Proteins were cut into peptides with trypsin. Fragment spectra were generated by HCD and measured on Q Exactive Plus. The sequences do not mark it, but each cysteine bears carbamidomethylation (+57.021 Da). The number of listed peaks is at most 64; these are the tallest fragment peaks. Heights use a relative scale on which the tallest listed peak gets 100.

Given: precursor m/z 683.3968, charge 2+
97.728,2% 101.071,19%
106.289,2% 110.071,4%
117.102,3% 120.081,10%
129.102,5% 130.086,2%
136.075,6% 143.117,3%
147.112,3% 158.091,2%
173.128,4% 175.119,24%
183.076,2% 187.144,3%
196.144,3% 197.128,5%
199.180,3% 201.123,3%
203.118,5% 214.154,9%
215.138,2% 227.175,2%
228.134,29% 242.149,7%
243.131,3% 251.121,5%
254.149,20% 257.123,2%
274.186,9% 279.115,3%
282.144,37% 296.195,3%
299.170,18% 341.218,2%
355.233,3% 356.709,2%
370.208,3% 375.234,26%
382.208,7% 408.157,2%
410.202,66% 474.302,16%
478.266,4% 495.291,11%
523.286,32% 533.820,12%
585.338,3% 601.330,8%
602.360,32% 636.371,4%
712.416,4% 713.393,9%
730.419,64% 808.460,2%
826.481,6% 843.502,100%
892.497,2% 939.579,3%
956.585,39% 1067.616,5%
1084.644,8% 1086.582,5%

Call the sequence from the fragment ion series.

Charge 2+ and m/z 683.3968 put the neutral mass of the precursor at 1364.779 Da.

The y ions, taken from the C-terminus, build up from water plus a proton (19.018):
y1 175.119: +156.101 = R
y2 274.186: +99.067 = V
y3 375.234: +101.048 = T
y4 474.302: +99.068 = V
y5 602.360: +128.058 = Q
y6 730.419: +128.059 = Q
y7 843.502: +113.083 = L/I
y8 956.585: +113.083 = L/I
y9 1084.644: +128.059 = Q
The last y ion falls 281.14 short of MH+, which corresponds to a gap of unknown composition

b ions read from the N-terminal end; the starting point is a proton (1.007):
b ion 183.076: +182.069 = a gap of unknown composition
b ion 282.144: +99.068 = V
b ion 410.202: +128.058 = Q
b ion 523.286: +113.084 = L/I
b ion 636.371: +113.085 = L/I

What the steps support is <182.069>VQLLQQVTVR; they leave the rest open. Each L may be isoleucine.

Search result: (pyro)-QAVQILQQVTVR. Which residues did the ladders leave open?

182.069: (pyro)-QA, 182.069 by calculation
The peptide's calculated mass is 1364.778 Da.

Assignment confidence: high, 99%
Explained peaks: 101.071 imm. Q | 158.091 y1-NH3 | 173.128 int. VT-CO | 175.119 y1 | 183.076 b2 | 199.180 int. IL-CO | 201.123 int. VT | 214.154 int. QI-CO | 227.175 int. IL | 228.134 int. VQ | 242.149 int. QI | 254.149 a3 | 257.123 int. QQ | 274.186 y2 | 282.144 b3 | 299.170 int. AVQ | 341.218 int. VQI | 355.233 int. QIL | 356.709 y6-H2O++ | 370.208 int. LQQ | 375.234 y3 | 382.208 a4 | 410.202 b4 | 474.302 y4 | 495.291 a5 | 523.286 b5 | 533.820 y9-H2O++ | 585.338 y5-NH3 | 602.360 y5 | 636.371 b6 | 713.393 y6-NH3 | 730.419 y6 | 826.481 y7-NH3 | 843.502 y7 | 956.585 y8 | 1067.616 y9-NH3 | 1084.644 y9